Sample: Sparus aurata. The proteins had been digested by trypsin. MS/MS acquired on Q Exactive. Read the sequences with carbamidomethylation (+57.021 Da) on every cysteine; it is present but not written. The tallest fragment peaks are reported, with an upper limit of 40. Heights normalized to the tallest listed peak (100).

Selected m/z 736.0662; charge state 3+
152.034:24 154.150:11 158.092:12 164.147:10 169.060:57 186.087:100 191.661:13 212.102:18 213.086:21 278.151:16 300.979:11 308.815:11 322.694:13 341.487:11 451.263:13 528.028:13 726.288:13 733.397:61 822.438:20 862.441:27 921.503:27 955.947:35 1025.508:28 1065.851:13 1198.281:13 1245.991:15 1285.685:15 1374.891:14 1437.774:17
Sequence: TLHVEEIVPNVIEPSFGIGR
Assignment confidence: fairly high
Alternative assignments: -
Calculated monoisotopic mass: 2205.1794 Da
Matched intensity: 27%
Bonds covered: 5 of 19
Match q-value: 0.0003
Source protein: Glycine--tRNA ligase (GARS1, A0A671WH87)
Residues: 584-603
Species: Sparus aurata
Precursor neutral mass: 2205.177 Da
Peak annotations: 158.092: y1-NH3; 451.263: b4; 733.397: y7; 822.438: b7; 862.441: y8; 921.503: b8; 1285.685: y12